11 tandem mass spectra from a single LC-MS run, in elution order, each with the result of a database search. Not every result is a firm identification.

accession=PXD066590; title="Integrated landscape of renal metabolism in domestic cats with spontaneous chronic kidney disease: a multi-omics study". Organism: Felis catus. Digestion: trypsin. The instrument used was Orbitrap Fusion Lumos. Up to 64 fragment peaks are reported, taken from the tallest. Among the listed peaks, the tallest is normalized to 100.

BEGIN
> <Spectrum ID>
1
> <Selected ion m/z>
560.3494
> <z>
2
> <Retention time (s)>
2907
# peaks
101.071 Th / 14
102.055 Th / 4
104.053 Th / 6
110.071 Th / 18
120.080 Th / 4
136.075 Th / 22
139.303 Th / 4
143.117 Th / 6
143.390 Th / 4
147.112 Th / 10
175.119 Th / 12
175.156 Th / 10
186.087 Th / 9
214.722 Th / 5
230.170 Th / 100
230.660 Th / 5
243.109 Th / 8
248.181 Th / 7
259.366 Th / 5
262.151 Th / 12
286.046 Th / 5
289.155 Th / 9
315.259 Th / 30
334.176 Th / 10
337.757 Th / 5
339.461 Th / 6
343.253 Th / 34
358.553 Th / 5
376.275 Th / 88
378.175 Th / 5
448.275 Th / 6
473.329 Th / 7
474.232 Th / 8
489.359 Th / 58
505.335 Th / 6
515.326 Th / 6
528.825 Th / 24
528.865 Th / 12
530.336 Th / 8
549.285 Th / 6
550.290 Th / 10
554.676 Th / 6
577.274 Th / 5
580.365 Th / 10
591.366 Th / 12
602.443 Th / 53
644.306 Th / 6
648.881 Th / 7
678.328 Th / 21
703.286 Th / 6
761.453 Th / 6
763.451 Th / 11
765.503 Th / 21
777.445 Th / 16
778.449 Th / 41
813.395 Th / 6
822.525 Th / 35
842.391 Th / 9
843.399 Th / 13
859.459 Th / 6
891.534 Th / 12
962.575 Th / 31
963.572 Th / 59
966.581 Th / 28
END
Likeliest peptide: no confident match

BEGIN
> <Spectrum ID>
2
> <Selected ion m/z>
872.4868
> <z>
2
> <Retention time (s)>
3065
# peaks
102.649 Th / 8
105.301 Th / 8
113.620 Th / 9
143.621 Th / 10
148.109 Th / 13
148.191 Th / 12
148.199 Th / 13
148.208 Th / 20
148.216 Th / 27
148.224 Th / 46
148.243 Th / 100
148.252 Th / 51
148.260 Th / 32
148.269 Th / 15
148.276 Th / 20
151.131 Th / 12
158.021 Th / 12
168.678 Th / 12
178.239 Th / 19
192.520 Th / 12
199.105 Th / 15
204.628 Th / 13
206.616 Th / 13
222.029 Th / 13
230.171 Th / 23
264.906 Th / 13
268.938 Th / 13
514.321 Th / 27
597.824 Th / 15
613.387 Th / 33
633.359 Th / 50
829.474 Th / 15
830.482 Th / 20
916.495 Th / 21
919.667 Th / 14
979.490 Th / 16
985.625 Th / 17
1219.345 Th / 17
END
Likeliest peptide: [TMT6plex]-MQVIGAGPQC[Carbamidomethyl]PK[TMT6plex], 40%
Ions assigned:
m/z 230.171: whole tag
m/z 633.359: y3
m/z 829.474: b6

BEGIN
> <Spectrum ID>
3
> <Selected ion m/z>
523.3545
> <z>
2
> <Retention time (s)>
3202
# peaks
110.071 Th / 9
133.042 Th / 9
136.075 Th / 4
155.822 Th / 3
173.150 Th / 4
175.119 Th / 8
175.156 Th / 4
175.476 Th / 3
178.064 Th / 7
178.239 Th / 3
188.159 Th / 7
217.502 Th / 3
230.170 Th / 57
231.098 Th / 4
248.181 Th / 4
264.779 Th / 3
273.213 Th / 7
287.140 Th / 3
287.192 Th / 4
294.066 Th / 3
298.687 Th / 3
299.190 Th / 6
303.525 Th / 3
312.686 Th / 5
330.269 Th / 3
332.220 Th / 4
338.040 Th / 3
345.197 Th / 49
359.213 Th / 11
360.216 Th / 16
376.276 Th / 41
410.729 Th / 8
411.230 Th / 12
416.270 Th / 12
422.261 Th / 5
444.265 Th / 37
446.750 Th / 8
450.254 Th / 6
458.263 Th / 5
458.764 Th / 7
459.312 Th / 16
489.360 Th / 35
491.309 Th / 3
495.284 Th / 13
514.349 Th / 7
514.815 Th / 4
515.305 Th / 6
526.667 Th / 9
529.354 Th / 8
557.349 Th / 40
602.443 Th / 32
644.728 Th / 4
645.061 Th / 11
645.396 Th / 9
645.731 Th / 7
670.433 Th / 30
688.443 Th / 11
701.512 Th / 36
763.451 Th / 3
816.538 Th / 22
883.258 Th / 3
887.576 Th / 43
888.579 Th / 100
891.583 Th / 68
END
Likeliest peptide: no confident match

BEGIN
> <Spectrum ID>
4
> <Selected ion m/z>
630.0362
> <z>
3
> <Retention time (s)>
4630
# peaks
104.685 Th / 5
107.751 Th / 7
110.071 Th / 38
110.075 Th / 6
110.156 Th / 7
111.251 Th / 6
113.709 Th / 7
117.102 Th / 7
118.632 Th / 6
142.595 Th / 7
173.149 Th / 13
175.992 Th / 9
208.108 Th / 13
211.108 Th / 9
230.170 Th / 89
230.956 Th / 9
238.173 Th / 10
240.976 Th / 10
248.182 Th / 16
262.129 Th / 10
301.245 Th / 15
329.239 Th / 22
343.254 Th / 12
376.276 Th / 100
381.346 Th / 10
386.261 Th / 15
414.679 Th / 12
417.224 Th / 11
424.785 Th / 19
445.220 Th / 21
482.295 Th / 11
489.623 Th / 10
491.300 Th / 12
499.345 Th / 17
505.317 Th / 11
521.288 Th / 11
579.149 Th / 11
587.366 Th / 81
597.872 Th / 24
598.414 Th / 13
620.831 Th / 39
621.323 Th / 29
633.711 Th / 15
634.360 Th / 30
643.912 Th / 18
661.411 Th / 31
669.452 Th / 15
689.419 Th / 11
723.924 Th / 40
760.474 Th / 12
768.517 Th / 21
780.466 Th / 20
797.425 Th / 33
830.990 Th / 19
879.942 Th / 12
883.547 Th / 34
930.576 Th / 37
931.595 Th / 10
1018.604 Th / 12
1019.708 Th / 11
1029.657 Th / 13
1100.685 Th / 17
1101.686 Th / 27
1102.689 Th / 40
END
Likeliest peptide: unassigned

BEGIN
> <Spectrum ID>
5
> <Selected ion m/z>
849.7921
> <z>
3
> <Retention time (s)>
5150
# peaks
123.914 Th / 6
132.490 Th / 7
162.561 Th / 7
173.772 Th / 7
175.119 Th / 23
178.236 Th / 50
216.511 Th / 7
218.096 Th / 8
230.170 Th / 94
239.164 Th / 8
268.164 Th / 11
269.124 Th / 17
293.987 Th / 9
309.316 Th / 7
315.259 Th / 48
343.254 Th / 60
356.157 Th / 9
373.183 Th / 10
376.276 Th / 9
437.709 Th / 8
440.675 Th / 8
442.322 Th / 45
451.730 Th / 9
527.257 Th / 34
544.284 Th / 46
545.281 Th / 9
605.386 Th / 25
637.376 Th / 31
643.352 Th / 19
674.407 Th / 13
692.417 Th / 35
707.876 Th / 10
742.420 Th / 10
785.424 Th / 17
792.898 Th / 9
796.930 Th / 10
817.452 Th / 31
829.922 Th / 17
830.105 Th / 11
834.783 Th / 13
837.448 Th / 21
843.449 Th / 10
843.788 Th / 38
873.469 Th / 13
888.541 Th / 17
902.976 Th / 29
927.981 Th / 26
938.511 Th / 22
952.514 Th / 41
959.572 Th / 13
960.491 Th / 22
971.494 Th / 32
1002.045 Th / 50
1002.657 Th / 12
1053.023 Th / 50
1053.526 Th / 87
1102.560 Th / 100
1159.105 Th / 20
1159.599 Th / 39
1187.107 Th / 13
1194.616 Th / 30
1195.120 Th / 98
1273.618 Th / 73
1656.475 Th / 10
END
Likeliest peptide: no reliable match
Part of the spectrum fits: [TMT6plex]-IVYSPVAGTRPSESMVVPGNTR (3+), giving y1 175.119, b2 442.322, y5 544.284, b3 605.386, y6 643.352, b4 692.417, y7 742.420, b6 888.541, b7 959.572, y9 960.491, y12 1273.618

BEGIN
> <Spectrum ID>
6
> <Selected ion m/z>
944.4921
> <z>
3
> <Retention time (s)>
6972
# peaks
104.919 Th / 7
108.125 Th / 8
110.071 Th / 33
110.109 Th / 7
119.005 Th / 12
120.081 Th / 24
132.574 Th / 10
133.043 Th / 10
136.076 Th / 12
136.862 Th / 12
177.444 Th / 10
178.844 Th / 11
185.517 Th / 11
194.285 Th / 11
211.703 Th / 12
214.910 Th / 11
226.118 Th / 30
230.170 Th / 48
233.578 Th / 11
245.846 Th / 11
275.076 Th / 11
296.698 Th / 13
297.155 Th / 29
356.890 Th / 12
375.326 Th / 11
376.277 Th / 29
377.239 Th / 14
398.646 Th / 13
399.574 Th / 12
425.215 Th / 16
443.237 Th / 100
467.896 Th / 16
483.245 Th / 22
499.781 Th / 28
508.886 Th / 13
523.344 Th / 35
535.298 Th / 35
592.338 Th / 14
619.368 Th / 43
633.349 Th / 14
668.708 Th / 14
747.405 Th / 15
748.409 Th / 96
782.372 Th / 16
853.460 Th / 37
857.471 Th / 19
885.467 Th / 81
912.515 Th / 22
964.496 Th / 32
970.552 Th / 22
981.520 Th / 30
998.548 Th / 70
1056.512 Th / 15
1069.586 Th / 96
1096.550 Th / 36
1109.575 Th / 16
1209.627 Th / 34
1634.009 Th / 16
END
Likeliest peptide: unidentified

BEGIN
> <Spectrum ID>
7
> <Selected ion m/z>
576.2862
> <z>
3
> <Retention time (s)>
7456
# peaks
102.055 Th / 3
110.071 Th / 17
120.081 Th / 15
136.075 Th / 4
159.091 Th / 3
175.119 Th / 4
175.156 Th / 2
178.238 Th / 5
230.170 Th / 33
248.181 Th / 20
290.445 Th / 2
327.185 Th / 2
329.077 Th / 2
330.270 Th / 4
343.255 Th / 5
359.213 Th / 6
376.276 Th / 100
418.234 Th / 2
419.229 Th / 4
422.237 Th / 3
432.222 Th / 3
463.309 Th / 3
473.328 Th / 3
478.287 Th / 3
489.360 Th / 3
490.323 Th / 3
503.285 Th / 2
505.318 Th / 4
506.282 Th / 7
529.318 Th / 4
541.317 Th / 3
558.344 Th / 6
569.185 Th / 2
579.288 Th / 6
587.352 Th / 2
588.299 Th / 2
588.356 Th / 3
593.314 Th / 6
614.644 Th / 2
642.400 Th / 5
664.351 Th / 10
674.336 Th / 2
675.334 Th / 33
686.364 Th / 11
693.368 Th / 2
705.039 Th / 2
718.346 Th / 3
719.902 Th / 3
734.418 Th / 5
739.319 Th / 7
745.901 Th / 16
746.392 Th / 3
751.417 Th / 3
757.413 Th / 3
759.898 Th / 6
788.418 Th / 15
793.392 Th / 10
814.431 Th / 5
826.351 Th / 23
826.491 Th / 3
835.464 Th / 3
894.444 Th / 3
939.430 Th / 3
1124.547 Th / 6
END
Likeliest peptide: none found

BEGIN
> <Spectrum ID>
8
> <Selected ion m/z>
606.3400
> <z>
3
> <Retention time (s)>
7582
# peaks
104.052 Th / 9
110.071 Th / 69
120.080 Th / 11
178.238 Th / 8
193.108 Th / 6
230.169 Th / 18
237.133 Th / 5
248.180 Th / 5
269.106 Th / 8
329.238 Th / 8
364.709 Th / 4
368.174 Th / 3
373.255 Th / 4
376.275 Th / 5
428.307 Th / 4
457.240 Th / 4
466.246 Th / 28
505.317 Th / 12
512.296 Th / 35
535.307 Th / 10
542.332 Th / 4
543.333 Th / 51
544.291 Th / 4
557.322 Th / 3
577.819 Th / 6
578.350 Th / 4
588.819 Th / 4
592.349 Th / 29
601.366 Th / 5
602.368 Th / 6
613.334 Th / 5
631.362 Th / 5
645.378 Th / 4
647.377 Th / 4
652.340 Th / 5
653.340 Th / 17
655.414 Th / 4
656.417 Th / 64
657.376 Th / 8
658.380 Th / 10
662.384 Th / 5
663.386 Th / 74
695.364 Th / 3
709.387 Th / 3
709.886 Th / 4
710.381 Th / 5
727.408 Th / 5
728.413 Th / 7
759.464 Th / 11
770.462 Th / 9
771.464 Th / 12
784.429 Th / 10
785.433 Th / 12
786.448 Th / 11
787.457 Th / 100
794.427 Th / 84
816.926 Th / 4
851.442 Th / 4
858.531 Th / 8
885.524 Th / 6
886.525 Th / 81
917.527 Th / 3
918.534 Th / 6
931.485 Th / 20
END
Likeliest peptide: none found

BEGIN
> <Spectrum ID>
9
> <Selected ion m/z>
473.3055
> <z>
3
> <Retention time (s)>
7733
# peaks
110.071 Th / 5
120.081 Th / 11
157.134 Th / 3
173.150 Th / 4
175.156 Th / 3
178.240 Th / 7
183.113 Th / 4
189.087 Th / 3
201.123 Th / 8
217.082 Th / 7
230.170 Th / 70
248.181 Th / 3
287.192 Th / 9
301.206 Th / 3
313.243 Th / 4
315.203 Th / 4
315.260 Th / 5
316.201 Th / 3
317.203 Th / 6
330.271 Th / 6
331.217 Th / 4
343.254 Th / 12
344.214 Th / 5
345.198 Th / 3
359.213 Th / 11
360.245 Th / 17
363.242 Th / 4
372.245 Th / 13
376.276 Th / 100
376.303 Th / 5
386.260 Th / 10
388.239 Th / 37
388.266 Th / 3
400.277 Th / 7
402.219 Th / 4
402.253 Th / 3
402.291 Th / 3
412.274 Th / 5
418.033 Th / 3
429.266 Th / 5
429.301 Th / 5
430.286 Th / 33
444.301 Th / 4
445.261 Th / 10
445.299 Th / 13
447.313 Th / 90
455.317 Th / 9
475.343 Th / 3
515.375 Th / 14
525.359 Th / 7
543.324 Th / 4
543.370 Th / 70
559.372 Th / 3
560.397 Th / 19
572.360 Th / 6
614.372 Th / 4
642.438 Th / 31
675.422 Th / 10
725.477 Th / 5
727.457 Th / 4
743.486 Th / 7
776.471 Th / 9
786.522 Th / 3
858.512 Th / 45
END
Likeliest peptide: [TMT6plex]-TVLSLAEVK[TMT6plex], 75%
Ions assigned:
m/z 230.170: whole tag
m/z 331.217: b1
m/z 376.276: y1
m/z 402.291: a2
m/z 412.274: b2-H2O
m/z 429.266: y6-H2O++
m/z 430.286: b2
m/z 475.343: y2
m/z 515.375: a3
m/z 525.359: b3-H2O
m/z 543.370: b3
m/z 675.422: y4
m/z 725.477: b5-H2O
m/z 743.486: b5
m/z 858.512: y6-NH3

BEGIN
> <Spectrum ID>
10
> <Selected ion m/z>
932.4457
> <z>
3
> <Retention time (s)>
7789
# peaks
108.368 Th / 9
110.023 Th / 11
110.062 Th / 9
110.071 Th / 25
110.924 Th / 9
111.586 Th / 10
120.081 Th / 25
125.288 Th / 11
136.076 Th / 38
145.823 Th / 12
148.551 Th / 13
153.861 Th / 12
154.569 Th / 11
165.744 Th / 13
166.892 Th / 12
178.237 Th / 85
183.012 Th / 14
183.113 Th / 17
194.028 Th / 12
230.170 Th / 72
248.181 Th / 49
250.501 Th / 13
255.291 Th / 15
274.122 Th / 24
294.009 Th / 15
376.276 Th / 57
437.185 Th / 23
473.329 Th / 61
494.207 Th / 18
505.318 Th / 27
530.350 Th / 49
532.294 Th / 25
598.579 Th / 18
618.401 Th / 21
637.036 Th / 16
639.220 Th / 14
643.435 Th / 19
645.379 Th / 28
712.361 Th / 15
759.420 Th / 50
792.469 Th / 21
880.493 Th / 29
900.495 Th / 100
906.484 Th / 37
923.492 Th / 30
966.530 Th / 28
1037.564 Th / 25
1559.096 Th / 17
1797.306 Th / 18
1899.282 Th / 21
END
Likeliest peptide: none found

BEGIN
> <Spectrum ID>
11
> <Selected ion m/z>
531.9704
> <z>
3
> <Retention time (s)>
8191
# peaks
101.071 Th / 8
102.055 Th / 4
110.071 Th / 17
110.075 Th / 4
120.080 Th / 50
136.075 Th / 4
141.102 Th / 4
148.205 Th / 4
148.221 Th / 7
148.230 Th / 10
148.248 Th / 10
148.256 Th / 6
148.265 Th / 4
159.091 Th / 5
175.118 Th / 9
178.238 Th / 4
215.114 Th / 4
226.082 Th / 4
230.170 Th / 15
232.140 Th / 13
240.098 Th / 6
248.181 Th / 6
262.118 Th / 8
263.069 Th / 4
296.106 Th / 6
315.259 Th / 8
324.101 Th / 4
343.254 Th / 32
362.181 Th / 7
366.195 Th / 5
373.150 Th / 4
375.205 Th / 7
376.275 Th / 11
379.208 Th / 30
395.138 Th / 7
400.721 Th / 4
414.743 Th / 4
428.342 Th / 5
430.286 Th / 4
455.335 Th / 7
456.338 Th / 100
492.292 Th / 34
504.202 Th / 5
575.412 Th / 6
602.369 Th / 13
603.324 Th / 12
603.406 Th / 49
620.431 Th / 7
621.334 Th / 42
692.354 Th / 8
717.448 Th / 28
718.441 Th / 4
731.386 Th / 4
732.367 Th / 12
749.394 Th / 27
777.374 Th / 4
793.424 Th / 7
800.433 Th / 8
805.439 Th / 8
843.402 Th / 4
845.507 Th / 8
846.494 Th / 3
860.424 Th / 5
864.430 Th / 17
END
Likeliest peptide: no reliable match